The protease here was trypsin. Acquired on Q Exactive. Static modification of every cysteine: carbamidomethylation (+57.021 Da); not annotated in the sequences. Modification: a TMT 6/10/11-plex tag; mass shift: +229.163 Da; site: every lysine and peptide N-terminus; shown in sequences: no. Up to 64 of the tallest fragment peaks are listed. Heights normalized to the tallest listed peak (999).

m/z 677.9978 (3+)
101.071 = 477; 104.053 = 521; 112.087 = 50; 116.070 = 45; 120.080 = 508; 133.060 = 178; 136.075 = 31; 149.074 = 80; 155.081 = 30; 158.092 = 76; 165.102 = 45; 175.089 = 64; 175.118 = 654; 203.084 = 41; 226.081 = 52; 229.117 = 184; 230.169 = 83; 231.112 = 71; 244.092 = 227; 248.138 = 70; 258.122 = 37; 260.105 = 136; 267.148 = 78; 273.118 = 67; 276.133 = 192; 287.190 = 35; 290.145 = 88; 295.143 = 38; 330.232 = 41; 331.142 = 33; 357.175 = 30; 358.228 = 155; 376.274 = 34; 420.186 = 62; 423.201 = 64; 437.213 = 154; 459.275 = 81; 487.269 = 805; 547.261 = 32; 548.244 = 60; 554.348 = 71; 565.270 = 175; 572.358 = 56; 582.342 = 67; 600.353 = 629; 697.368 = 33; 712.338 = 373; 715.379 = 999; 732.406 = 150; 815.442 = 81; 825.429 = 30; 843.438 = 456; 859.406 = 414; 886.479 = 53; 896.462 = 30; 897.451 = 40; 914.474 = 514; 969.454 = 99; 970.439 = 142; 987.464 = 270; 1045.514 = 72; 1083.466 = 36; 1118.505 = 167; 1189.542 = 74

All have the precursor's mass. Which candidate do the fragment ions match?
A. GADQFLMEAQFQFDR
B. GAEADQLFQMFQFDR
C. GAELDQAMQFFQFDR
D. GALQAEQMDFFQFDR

C

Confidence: 0.99
Fragment matches:
715.379 → b5
487.269 → b3
175.118 → y1
600.353 → b4
104.053 → immonium M
914.474 → b7
120.080 → immonium F
101.071 → immonium Q
843.438 → b6
859.406 → y6
712.338 → y5
987.464 → y7
244.092 → DQ internal
276.133 → QF internal
229.117 → LD internal
565.270 → y4
1118.505 → y8
358.228 → b2
437.213 → y3
970.439 → y7-NH3
260.105 → MQ internal
969.454 → y7-H2O
290.145 → y2
230.169 → tag ion
815.442 → a6
459.275 → a3
267.148 → FF-CO internal
158.092 → y1-NH3
1189.542 → y9
1045.514 → b8
248.138 → QF-CO internal
273.118 → y2-NH3
582.342 → b4-H2O
175.089 → AM-CO internal
423.201 → QFF internal
420.186 → y3-NH3
548.244 → y4-NH3
572.358 → a4
886.479 → a7
112.087 → immonium R-NH3
330.232 → a2
203.084 → AM internal
897.451 → b7-NH3
295.143 → FF internal
287.190 → b1
331.142 → QAM internal
697.368 → b5-H2O
547.261 → y4-H2O
825.429 → b6-H2O
896.462 → b7-H2O
357.175 → LDQ internal